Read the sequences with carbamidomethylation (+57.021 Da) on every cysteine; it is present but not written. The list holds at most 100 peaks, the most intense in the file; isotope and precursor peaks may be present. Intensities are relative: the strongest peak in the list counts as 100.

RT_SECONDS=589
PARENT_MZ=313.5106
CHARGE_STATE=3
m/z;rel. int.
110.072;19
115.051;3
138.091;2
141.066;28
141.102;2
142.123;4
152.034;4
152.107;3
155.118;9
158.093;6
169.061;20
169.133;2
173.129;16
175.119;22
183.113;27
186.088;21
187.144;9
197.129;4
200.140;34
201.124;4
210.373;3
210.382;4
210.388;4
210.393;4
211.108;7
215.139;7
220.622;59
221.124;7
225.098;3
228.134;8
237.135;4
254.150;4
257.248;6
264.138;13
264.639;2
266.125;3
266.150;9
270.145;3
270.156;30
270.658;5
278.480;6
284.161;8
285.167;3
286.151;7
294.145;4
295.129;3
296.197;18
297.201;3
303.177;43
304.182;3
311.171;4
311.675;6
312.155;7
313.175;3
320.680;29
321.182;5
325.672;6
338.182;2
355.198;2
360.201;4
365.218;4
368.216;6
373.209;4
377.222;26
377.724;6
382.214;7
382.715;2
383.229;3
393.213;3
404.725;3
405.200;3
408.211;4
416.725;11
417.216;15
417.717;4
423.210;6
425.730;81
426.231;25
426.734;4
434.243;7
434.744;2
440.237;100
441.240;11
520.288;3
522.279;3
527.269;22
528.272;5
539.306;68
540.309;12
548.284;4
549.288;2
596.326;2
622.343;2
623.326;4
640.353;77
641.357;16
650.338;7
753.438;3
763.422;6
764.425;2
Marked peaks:
175.119 → y(1) +R
303.177 → y(2) +Q
440.237 → y(3) +H
220.622 → y(3)²⁺
539.306 → y(4) +V
270.156 → y(4)²⁺
640.353 → y(5) +T
320.680 → y(5)²⁺
753.438 → y(6) +L
377.222 → y(6)²⁺
434.243 → y(7)²⁺ +N
186.088 → b(2) +AN
285.167 → y(2)-H2O
286.151 → y(2)-NH3
423.210 → y(3)-NH3
522.279 → y(4)-NH3
622.343 → y(5)-H2O
623.326 → y(5)-NH3
311.675 → y(5)-H2O²⁺
368.216 → y(6)-H2O²⁺
425.730 → y(7)-NH3²⁺
169.061 → b(2)-NH3
158.093 → a(2)
173.129 → int(TV-CO)
183.113 → int(TV-H2O)
187.144 → int(LT-CO)
197.129 → int(LT-H2O)
200.140 → int(NL-CO)
201.124 → int(TV)
215.139 → int(LT)
228.134 → int(NL)
237.135 → int(VH)
266.125 → int(HQ)
338.182 → int(TVH)
110.072 → immonium H
221.124 → y(3)²⁺ isotope
270.658 → y(4)²⁺ isotope
304.182 → y(2) isotope
321.182 → y(5)²⁺ isotope
377.724 → y(6)²⁺ isotope
426.231 → y(7)-NH3²⁺ isotope
426.734 → y(7)-NH3²⁺ 2nd isotope
434.744 → y(7)²⁺ isotope
441.240 → y(3) isotope
540.309 → y(4) isotope
641.357 → y(5) isotope
Potential peptides:
1) ANLTVHQR, probability 99%
Mods: none
Theoretical neutral mass: 937.5094 Da
Bonds covered: 7 of 7
Protein match: Zinc finger protein 567 (ZNF567, Q8N184)
Position in protein: 406-413
Precursor neutral mass: 937.510 Da

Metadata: Sample from Homo sapiens. Proteins were subjected to digestion with trypsin. Fragmentation technique: HCD.